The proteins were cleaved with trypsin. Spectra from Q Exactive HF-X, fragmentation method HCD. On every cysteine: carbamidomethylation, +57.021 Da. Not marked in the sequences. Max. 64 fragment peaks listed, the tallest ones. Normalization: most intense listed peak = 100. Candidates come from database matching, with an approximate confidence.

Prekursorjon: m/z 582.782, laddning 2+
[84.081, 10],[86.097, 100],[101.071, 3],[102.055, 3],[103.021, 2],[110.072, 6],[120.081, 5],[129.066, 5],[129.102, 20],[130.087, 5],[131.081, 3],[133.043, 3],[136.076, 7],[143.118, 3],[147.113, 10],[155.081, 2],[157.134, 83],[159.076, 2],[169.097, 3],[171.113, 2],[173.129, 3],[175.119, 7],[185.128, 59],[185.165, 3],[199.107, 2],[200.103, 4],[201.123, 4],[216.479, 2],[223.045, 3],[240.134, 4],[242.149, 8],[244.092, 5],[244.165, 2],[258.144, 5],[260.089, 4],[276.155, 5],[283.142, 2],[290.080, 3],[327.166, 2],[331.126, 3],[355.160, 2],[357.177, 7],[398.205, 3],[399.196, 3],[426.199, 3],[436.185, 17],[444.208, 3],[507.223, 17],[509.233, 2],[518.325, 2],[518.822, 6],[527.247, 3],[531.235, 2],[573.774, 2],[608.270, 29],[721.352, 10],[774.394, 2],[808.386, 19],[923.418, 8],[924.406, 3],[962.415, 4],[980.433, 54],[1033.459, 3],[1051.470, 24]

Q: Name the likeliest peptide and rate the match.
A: LAGDSLTACEK, probability 0.99

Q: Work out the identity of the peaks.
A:
147.113,y1 +K
276.155,y2 +E
436.185,y3 +C
507.223,y4 +A
608.270,y5 +T
721.352,y6 +L
808.386,y7 +S
923.418,y8 +D
980.433,y9 +G
1051.470,y10 +A
185.128,b2 +LA
242.149,b3 +G
357.177,b4 +D
444.208,b5 +S
129.102,y1-H2O
130.087,y1-NH3
258.144,y2-H2O
962.415,y9-H2O
1033.459,y10-H2O
426.199,b5-H2O
157.134,a2
573.774,parent-H2O++
101.071,int AG-CO
129.066,int AG
173.129,int SL-CO
201.123,int SL
244.092,int AGD
260.089,int GDS
290.080,int CE
331.126,int AGDS
84.081,imm(K-NH3)
86.097,imm(L/I)
102.055,imm(E)
133.043,imm(C(cam))

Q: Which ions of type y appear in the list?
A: y1, y2, y3, y4, y5, y6, y7, y8, y9 and y10.